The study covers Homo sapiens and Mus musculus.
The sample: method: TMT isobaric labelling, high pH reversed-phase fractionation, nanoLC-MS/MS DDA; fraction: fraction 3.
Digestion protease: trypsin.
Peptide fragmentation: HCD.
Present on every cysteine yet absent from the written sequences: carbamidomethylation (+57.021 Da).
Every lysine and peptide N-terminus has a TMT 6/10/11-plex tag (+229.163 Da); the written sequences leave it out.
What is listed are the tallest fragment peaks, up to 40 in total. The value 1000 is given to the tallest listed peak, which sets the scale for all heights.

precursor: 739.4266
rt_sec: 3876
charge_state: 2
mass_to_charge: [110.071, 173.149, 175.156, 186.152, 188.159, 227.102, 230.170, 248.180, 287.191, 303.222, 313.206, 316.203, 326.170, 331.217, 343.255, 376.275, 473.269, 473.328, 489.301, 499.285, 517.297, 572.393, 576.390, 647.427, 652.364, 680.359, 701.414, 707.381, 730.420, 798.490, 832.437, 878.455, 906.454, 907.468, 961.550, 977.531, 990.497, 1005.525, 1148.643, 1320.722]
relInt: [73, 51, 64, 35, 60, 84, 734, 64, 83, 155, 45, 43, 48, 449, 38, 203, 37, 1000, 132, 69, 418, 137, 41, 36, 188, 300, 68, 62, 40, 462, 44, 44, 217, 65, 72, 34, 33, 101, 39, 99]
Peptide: TWYPEVPK (almost certain, 99%)
Molecular formula: C66[13C]8H110N12[15N]2O17
Calculated mass: 1476.8382 Da
Precursor error: +0.3 ppm
Explained intensity: 82%
Cleavages seen: 6 of 7
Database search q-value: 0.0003
Protein: C4b-binding protein alpha chain (C4BPA, P04003)
Position in protein: 530-537
Neutral mass: 1476.839 Da
Residues the ladder does not order: P4-E5
Assignments: 376.275 (y1) | 473.328 (y2) | 572.393 (y3) | 798.490 (y5) | 961.550 (y6) | 331.217 (b1) | 517.297 (b2) | 680.359 (b3) | 906.454 (b5) | 1005.525 (b6) | 499.285 (b2-H2O) | 303.222 (a1) | 489.301 (a2) | 652.364 (a3) | 878.455 (a5) | 977.531 (a6) | 730.420 (parent-H2O++) | 227.102 (PE internal) | 326.170 (PEV internal) | 230.170 (whole tag)